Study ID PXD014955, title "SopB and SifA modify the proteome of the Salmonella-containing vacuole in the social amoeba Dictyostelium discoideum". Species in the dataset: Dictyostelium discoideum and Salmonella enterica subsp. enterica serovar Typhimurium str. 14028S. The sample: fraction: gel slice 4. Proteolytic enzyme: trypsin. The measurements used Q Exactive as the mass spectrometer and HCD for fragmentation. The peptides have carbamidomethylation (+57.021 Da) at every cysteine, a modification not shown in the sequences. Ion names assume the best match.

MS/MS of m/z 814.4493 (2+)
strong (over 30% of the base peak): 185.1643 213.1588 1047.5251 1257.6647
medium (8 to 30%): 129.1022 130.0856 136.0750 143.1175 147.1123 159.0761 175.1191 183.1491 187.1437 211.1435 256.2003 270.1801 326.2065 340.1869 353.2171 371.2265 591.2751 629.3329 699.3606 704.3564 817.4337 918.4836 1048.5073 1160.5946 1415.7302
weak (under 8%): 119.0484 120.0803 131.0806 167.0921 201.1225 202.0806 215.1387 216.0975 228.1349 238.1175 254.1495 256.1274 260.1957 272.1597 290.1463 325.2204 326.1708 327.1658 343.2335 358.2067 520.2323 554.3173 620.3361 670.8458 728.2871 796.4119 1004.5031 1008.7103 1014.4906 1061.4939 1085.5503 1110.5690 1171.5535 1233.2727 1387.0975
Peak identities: 131.0806 (internal GT-CO); 159.0761 (internal GT); 175.1191 (y1); 183.1491 (internal PI-CO); 185.1643 (a2); 187.1437 (internal TI-CO); 211.1435 (internal PI); 213.1588 (b2); 215.1387 (internal TI); 238.1175 (internal GTP-H2O); 254.1495 (internal LGT-H2O); 256.1274 (internal GTP); 270.1801 (b3); 272.1597 (internal LGT); 290.1463 (y2); 340.1869 (internal PIE); 343.2335 (a4); 353.2171 (b4-H2O); 371.2265 (b4); 520.2323 (y4); 554.3173 (internal PIETI); 591.2751 (y5); 620.3361 (y11-H2O++); 629.3329 (y11++); 670.8458 (y12-H2O++); 699.3606 (y13-H2O++); 704.3564 (y6); 817.4337 (y7); 918.4836 (y8); 1047.5251 (y9); 1160.5946 (y10); 1257.6647 (y11); 1415.7302 (y13)
First choice: VLGTPIETIIATEDR, 0.99
Modified residues: none | Molecular formula: C71H122N18O25 | Backbone bonds with an ion: 12 of 14 | Precursor neutral mass: 1626.884 Da | Order not shown by the fragments: V1-L2, T12-E13